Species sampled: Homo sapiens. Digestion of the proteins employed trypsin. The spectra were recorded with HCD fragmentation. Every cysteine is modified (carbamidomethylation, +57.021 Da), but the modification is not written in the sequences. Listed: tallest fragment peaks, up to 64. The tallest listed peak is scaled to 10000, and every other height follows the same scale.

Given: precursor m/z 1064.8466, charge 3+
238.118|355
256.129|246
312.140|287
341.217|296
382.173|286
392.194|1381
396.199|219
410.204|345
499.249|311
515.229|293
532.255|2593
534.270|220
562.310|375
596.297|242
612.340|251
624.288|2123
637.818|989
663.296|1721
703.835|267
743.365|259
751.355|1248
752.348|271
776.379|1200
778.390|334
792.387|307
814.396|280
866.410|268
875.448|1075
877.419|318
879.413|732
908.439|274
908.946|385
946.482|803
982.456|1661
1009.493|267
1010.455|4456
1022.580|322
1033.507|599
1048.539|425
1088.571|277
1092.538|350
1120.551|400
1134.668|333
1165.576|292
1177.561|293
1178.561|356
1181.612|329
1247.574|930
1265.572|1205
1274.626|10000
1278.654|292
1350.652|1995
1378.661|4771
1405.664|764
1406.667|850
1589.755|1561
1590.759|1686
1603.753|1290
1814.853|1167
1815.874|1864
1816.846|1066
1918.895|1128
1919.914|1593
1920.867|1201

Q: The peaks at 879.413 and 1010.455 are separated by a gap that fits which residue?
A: For a gap of 131.042, the match is methionine (M), with residue mass 131.040.

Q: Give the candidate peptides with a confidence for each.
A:
1. (-17.03)-QRQPMPASMPGTLPNPTMPGSSAVLMPMER	99%

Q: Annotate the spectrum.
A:
m/z 532.26: y4
m/z 663.30: y5
m/z 776.38: y6
m/z 875.45: y7
m/z 946.48: y8
m/z 1033.51: y9
m/z 1120.55: y10
m/z 1177.56: y11
m/z 1274.63: y12
m/z 637.82: y12²⁺
m/z 1405.66: y13
m/z 1603.75: y15
m/z 1814.85: y17
m/z 1350.65: y26²⁺
m/z 396.20: b3
m/z 624.29: b5
m/z 792.39: b7
m/z 879.41: b8
m/z 1010.46: b9
m/z 1265.57: b12
m/z 1378.66: b13
m/z 1589.76: b15
m/z 1918.90: b18
m/z 515.23: y4-NH3
m/z 1247.57: b12-H2O
m/z 596.30: a5
m/z 982.46: a9
m/z 238.12: int PAS-H2O
m/z 256.13: int PAS
m/z 410.20: int PNPT
m/z 499.25: int PGSSAV
m/z 1178.56: y11 M+1
m/z 1406.67: y13 M+1
m/z 1590.76: b15 M+1
m/z 1919.91: b18 M+1

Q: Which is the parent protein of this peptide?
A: Cyclic AMP-responsive element-binding protein 5 (CREB5, Q02930), residues 171 to 200.

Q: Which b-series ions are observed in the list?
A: b3, b5, b7, b8, b9, b12, b13, b15 and b18.

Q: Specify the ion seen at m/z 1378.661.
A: m/z 1378.661 corresponds to b13, i.e. the first 13 residues (QRQPMPASMPGTL), charge 1+.

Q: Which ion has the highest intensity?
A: m/z 1274.626 is due to y12, that is, the last 12 residues (PGSSAVLMPMER), charge 1+.